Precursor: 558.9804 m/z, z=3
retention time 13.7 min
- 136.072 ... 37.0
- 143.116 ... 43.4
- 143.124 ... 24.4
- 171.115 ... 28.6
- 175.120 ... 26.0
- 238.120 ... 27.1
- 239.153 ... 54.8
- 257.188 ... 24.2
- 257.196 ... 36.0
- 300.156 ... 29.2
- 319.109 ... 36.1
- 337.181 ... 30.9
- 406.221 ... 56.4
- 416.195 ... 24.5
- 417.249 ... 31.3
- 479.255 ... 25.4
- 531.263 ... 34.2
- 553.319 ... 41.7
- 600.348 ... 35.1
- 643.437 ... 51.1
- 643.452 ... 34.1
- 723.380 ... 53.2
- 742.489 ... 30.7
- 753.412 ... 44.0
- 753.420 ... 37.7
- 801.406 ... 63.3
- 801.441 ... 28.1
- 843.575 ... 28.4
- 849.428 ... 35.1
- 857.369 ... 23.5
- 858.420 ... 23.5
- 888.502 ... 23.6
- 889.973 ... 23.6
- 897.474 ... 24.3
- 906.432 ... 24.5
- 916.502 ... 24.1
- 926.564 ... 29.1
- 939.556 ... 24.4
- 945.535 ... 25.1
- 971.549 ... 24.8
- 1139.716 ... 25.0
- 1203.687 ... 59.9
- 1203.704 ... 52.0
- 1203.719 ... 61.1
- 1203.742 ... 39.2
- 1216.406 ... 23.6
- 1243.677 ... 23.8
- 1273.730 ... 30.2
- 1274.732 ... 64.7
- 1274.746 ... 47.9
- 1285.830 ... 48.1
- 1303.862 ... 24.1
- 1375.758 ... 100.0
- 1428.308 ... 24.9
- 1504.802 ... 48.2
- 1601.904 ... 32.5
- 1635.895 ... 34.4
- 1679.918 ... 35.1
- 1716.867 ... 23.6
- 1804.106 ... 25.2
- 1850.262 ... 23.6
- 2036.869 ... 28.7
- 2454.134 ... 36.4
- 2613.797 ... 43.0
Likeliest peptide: GIETAGGVM[Oxidation]TVLIKRN
How sure: 90%
Also possible: n/a
Formula: C71H127N21O23S; Monoisotopic mass: 1673.9134 Da; Precursor mass error: +3.5 ppm; Share of listed intensity explained: 21%; Bonds covered: 7 of 15; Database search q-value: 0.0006; Species: Homo sapiens; Precursor neutral mass: 1673.919 Da
Fragment matches:
ion	m/z
a2	143.116
b2	171.115
b3	300.156
y3	417.249
y5	643.437
y6	742.489
y11	1203.687
y12	1274.732
y13	1375.758
y14	1504.802

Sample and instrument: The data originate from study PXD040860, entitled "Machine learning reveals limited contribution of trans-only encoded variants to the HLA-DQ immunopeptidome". Sample from Homo sapiens. HLA-DQ affinity purification with SPVL3 antibody from cell pellets, acid elution, offline C18 RP-HPLC fractionation at pH 2 (2-min fractions), with iRT peptides added; nanoLC C18 gradient, TripleTOF 5600, positive mode IDA with CID. Conditions of this sample: run type: fraction series; strain: IHW09090; material: HLA-homozygous B lymphoblastoid cells; medium: RPMI with 15% fetal bovine serum and sodium pyruvate; extract: HLA-DQ-bound peptides (SPVL3 antibody affinity eluate); fraction: RP-HPLC fraction 22. The workflow contained no protease digestion step. The mass spectrometer was TripleTOF 5600.